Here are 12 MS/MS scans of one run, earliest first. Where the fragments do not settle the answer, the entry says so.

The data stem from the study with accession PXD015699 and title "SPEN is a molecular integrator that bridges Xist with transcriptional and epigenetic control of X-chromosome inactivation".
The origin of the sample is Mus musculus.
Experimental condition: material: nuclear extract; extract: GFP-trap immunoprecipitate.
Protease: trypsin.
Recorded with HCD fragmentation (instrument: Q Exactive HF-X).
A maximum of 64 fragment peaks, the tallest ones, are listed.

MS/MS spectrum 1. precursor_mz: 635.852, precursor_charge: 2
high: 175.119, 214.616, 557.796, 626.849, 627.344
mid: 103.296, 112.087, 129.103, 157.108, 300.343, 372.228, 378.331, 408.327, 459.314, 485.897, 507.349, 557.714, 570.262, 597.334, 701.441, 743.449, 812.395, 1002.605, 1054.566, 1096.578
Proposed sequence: RSNPDLEKRR 90%
Modifications: none
Annotation: 112.09 [immonium R-NH3], 157.11 [y1-H2O], 175.12 [y1], 459.31 [y3], 557.80 [y9(2+)], 570.26 [b5], 626.85 [precursor-H2O(2+)], 627.34 [precursor-NH3(2+)], 701.44 [y5], 812.40 [b7], 1096.58 [b9]

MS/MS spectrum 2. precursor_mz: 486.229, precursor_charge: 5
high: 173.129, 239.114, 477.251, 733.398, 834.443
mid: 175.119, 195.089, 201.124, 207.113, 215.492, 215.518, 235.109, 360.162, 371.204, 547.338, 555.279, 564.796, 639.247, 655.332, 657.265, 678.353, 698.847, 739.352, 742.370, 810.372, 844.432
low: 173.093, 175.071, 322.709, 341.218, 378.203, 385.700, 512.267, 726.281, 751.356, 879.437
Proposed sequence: SLGSSHSNSSSSSLTEKDQHHSK 90%
Modifications: none
Annotation: 173.13 [a2], 201.12 [b2], 371.20 [y3], 555.28 [y9(2+)], 655.33 [y11(2+)], 698.85 [y12(2+)], 742.37 [y13(2+)], 751.36 [y6], 879.44 [y7]

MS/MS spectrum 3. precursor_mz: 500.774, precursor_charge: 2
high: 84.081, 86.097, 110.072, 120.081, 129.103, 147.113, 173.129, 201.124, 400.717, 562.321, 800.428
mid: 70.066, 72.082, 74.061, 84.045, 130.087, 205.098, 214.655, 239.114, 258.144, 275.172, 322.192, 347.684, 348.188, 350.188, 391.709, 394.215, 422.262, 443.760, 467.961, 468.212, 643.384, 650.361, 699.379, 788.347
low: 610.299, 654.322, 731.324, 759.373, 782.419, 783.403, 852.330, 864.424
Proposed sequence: SITHSTVGAK 99%
Modifications: none
Annotation: 72.08 [immonium V], 74.06 [immonium T], 84.08 [immonium K-NH3], 86.10 [immonium L/I], 110.07 [immonium H], 129.10 [y1-H2O], 130.09 [y1-NH3], 147.11 [y1], 173.13 [a2], 201.12 [b2], 239.11 [int(TH)], 258.14 [y3-NH3], 275.17 [y3], 391.71 [y8-H2O(2+)], 400.72 [y8(2+)], 562.32 [y6], 699.38 [y7], 782.42 [y8-H2O], 783.40 [b8], 800.43 [y8]

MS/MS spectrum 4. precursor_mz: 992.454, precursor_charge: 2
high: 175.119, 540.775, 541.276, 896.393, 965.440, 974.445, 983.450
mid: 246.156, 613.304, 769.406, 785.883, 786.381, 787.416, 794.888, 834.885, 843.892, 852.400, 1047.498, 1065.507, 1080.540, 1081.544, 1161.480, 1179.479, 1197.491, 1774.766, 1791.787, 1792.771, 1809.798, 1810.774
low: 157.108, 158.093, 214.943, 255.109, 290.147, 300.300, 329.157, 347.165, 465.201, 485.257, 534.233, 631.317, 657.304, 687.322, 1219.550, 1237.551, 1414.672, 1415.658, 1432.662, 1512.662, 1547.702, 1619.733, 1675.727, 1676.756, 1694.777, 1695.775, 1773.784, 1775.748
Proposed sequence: FDDRGRGDYDGIGGRGDR 90%
Modifications: none
Annotation: 157.11 [y1-H2O], 158.09 [y1-NH3], 175.12 [y1], 290.15 [y2], 329.16 [y3-H2O], 347.17 [y3], 485.26 [y4-H2O], 534.23 [b4], 769.41 [y8-H2O], 787.42 [y8], 794.89 [y15-H2O(2+)], 852.40 [y16-H2O(2+)], 896.39 [b17-H2O(2+)], 983.45 [precursor-H2O(2+)], 1047.50 [y10-H2O], 1065.51 [y10], 1179.48 [b10-H2O], 1197.49 [b10], 1219.55 [y12-H2O], 1237.55 [y12], 1432.66 [y14-H2O], 1619.73 [b15-H2O], 1676.76 [b16-H2O], 1694.78 [b16], 1695.78 [b16 iso1], 1791.79 [b17-H2O], 1792.77 [b17-NH3], 1809.80 [b17]

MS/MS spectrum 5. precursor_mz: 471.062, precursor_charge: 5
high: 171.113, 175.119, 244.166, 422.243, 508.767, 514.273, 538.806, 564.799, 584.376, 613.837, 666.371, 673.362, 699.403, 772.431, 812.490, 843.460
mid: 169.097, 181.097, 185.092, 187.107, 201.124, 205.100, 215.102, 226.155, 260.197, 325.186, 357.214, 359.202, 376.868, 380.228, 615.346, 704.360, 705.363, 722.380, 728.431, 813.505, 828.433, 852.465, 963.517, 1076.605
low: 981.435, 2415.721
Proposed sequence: MKEHRPALLPTQPSVVAHSPR 90%
Modifications: none
Annotation: 175.12 [y1], 359.20 [y3], 538.81 [b9(2+)], 666.37 [y6], 843.46 [b15(2+)], 852.47 [y8], 963.52 [b8], 1076.61 [b9]

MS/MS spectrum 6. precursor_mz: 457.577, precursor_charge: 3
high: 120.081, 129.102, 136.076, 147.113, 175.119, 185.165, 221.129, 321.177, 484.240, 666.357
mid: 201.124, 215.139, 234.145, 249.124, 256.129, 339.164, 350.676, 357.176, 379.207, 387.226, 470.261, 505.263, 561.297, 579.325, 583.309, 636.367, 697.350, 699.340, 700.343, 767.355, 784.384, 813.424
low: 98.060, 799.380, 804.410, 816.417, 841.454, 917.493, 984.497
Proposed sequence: SSVLTVSNVYSSK 99%
Modifications: none
Annotation: 129.10 [y1-H2O], 136.08 [immonium Y], 147.11 [y1], 234.15 [y2], 256.13 [b3-H2O], 321.18 [y3], 387.23 [b4], 470.26 [b5-H2O], 484.24 [y4], 583.31 [y5], 697.35 [y6], 767.36 [y7-NH3], 784.38 [y7], 984.50 [y9]
Further peaks fit a co-eluting peptide: TFSTVFGR, 2+, precursor 457.74. Ions: 175.12 [y1], 249.12 [b2], 379.21 [y3], 579.33 [y5], 666.36 [y6], 813.42 [y7]

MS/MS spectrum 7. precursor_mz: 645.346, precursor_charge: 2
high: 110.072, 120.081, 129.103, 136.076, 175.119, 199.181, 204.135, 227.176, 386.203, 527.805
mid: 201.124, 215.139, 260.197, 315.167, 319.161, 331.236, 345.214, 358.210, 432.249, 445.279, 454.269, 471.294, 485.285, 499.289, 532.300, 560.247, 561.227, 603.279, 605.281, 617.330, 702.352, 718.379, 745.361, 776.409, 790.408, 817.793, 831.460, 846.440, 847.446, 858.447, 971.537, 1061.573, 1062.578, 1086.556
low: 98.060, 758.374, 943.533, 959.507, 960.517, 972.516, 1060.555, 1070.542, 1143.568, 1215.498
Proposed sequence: RATWETILDGK 90%
Modifications: none
Annotation: 129.10 [y1-H2O], 204.14 [y2], 319.16 [y3], 432.25 [y4], 745.36 [b6], 858.45 [b7], 943.53 [a8], 971.54 [b8], 1086.56 [b9], 1143.57 [b10]

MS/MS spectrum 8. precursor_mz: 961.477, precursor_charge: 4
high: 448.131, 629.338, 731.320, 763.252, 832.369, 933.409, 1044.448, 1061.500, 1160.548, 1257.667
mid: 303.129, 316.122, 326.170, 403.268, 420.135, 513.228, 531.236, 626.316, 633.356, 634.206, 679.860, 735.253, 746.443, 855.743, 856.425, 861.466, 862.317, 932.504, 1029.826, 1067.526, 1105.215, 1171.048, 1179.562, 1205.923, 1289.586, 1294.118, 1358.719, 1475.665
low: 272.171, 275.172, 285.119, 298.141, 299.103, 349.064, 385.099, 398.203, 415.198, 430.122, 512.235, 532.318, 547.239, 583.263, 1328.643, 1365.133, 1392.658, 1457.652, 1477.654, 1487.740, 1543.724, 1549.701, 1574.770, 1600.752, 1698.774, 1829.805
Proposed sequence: DISNTLIMLADKHAKETEEESETPVEADLTEKQK 90%
Modifications: none
Annotation: 275.17 [y2], 285.12 [int(SNT-H2O)], 298.14 [b3-H2O], 303.13 [int(SNT)], 326.17 [int(PVE)], 403.27 [y3], 512.24 [int(PVEAD)], 513.23 [b5-H2O], 531.24 [b5], 532.32 [y4], 626.32 [b6-H2O], 629.34 [y11(2+)], 633.36 [y5], 679.86 [y12(2+)], 746.44 [y6], 861.47 [y7], 932.50 [y8], 1160.55 [y20(2+)], 1257.67 [y11], 1328.64 [y23(2+)], 1358.72 [y12], 1487.74 [y13], 1543.72 [y27(2+)], 1574.77 [y14]

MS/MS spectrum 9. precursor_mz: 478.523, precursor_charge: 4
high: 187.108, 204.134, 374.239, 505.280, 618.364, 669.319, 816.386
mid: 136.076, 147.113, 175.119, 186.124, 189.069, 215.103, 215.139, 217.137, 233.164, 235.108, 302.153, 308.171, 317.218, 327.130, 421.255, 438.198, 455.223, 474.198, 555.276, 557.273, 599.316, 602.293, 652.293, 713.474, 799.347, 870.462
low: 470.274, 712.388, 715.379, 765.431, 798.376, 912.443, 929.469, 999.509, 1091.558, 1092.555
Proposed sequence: GLHLPPALLESALEVHSK 90%
Modifications: none
Annotation: 147.11 [y1], 308.17 [b3], 421.26 [b4], 470.27 [y4], 599.32 [y5], 712.39 [y6], 765.43 [y7-H2O], 870.46 [y8], 999.51 [y9]
Further peaks fit a co-eluting peptide: DVKPDNFLMGLGK, 3+, precursor 478.59. Ions: 204.13 [y2], 215.10 [b2], 317.22 [y3], 374.24 [y4], 505.28 [y5], 555.28 [b5], 618.36 [y6], 669.32 [b6], 816.39 [b7], 929.47 [b8], 1091.56 [y10]

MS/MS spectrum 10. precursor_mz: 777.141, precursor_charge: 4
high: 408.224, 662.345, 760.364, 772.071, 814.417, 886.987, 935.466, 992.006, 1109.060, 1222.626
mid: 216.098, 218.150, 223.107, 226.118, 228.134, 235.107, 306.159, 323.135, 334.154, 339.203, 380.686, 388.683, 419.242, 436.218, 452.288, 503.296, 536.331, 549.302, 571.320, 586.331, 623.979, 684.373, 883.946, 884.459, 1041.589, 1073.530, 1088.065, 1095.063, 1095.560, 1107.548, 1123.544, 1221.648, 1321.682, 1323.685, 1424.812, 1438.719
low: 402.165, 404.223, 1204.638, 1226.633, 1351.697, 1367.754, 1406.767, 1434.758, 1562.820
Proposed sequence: VRVTDNGLQRVEMENQIYAIPEDIM(ox)R 80%; or VRVTDNGLQRVEMENQIYAIP(ox)EDIMR 5%
The site of the modification is ambiguous.
Annotation, assuming the first: 388.68 [y6(2+)], 436.22 [y7-H2O(2+)], 571.32 [b5], 623.98 [b16(3+)], 684.37 [b12(2+)], 814.42 [b14(2+)], 935.47 [b16(2+)], 992.01 [b17(2+)], 1073.53 [b18(2+)], 1109.06 [b19(2+)], 1123.54 [y9]

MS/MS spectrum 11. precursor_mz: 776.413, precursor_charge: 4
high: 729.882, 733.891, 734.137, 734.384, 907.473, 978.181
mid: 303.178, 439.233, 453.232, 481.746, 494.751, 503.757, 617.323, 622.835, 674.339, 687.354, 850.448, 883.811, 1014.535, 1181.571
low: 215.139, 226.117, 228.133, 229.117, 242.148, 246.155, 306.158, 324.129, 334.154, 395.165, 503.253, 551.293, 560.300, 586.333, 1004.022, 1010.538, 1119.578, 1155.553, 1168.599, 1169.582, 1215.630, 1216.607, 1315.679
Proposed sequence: AVPGELRTNHTLNNLVETLLREEAEGAR 90%
Modifications: none
Annotation: 246.16 [y2], 303.18 [y3], 503.25 [y5], 622.84 [y11(2+)], 687.35 [y12(2+)], 733.89 [y26(4+)], 734.14 [y26(4+) iso1], 734.38 [y26(4+) iso2], 850.45 [y15(2+)], 883.81 [y23(3+)], 907.47 [y16(2+)], 978.18 [y26(3+)], 1014.54 [y18(2+)]

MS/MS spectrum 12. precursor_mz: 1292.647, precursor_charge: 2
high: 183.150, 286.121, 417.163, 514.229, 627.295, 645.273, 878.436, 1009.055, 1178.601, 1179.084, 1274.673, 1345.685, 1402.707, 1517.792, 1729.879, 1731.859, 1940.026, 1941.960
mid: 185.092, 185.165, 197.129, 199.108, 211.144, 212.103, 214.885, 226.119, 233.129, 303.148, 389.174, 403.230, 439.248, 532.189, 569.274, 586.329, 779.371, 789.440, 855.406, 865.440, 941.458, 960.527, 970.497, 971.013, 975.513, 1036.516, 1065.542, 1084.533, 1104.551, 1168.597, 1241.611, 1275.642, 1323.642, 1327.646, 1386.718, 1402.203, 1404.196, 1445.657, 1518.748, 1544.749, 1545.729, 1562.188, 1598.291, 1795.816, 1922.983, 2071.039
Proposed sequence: LDPGMMPLPDTAAGLEWSSLVNAAK 90%
Modifications: none
Annotation: 286.12 [int(PGM)], 403.23 [y4], 417.16 [int(PGMM)], 514.23 [b5], 627.30 [int(PGMMPL)], 645.27 [b6], 789.44 [y8], 855.41 [b8], 865.44 [y17(2+)], 970.50 [y19(2+)], 975.51 [y9], 1104.55 [y10], 1178.60 [y23(2+)], 1274.67 [y12], 1345.69 [y13], 1517.79 [y15], 1729.88 [y17], 1795.82 [b17], 1922.98 [y19-NH3], 1940.03 [y19], 2071.04 [y20]